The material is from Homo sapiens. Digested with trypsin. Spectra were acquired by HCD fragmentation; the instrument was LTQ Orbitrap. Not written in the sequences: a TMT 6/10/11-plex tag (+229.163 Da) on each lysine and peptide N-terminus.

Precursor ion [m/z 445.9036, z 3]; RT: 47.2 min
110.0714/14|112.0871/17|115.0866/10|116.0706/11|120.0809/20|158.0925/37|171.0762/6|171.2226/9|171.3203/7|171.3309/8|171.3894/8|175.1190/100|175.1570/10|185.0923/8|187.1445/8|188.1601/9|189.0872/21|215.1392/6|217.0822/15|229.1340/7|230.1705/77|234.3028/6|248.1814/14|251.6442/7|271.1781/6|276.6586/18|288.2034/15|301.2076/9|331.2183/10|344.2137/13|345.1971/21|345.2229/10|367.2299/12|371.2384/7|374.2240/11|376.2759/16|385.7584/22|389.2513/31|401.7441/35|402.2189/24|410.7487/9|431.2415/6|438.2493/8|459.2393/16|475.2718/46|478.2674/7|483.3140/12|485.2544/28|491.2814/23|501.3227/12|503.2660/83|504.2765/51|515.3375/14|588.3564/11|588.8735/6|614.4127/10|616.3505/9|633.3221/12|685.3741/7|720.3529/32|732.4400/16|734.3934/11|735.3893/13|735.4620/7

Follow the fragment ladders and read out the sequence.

Converting the precursor at m/z 445.9036 (3+) to neutral mass gives 1334.689 Da.

For the y series, read from the C-terminus and start from water plus a proton (19.018):
y1 175.1190: +156.1012 = R
y2 288.2034: +113.0844 = L/I
y3 389.2513: +101.0479 = T
y4 504.2765: +115.0252 = D
y5 633.3221: +129.0456 = E
y6 720.3529: +87.0308 = S
Gap from the last y ion to MH+: 615.34 = an unread stretch

Starting from a proton (1.007), the b series reads from the N-terminus:
b1 345.1971: +344.1898 = D with the terminal +229.16
b2 402.2189: +57.0218 = G
b3 503.2660: +101.0471 = T
b4 616.3505: +113.0845 = L/I

The matched peptide reads DGTISEDTIR and has a calculated mass of 1334.688 Da. Caveat: nothing in these steps tells L from I.

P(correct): 99%
Peaks accounted for: [(175.1190, "y1 +R"), (288.2034, "y2 +I"), (389.2513, "y3 +T"), (504.2765, "y4 +D"), (633.3221, "y5 +E"), (720.3529, "y6 +S"), (345.1971, "b1 +D"), (402.2189, "b2 +G"), (503.2660, "b3 +T"), (616.3505, "b4 +I"), (158.0925, "y1-NH3"), (271.1781, "y2-NH3"), (371.2384, "y3-H2O"), (485.2544, "b3-H2O"), (685.3741, "b5-H2O"), (374.2240, "a2"), (475.2718, "a3"), (588.3564, "a4"), (187.1445, "internal-TI-CO"), (189.0872, "internal-SE-CO"), (215.1392, "internal-TI"), (217.0822, "internal-SE"), (112.0871, "immonium R-NH3"), (230.1705, "whole tag")]